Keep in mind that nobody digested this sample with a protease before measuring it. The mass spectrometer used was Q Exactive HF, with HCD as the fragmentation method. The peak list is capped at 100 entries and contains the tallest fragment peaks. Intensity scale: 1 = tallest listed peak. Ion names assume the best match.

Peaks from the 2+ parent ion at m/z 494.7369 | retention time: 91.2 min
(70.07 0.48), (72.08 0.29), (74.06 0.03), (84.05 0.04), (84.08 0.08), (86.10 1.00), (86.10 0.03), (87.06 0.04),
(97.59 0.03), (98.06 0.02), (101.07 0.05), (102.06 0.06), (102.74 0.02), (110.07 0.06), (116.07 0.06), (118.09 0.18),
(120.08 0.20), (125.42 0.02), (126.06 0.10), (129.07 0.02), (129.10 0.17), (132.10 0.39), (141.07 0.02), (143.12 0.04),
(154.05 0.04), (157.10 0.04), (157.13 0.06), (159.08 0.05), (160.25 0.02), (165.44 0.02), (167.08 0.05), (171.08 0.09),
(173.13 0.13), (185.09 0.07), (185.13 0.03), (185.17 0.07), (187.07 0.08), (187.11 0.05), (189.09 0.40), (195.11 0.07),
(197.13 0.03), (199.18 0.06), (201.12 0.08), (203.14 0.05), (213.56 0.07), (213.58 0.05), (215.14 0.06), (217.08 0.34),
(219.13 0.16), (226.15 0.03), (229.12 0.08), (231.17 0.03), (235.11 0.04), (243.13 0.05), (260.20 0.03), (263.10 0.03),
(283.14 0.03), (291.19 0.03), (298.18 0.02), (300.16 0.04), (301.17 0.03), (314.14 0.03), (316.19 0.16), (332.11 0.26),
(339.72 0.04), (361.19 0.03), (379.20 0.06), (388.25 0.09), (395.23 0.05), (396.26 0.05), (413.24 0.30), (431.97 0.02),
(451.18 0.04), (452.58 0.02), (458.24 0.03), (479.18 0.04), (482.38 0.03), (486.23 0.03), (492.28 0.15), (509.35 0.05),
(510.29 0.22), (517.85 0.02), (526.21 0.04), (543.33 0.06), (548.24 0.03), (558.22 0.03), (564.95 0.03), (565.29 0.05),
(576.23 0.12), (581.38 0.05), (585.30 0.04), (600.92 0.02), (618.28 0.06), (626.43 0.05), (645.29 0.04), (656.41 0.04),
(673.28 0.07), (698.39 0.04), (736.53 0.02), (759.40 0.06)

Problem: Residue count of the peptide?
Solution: Its length is 9 residues.

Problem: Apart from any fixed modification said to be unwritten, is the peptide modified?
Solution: None to report.

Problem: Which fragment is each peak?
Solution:
132.10,y1 +L
219.13,y2 +S
316.19,y3 +P
413.24,y4 +P
510.29,y5 +P
217.08,b2 +SE
332.11,b3 +D
479.18,b4 +F
576.23,b5 +P
673.28,b6 +P
201.12,y2-H2O
298.18,y3-H2O
395.23,y4-H2O
492.28,y5-H2O
558.22,b5-H2O
189.09,a2
451.18,a4
548.24,a5
645.29,a6
157.10,internal PS-CO
167.08,internal PS-H2O
185.09,internal PS
195.11,internal PP
235.11,internal DF-CO
263.10,internal DF
379.20,internal PPPS
70.07,immonium P
84.05,immonium E-H2O
86.10,immonium L/I
102.06,immonium E
120.08,immonium F

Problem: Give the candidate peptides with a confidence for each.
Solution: SEDFPPPSL
Confidence: 0.99
Close rivals: none in contention

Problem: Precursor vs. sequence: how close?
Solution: Calculated m/z: 494.7347; error: +4.4 ppm.

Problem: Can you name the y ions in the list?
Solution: y1, y2, y3, y4 and y5.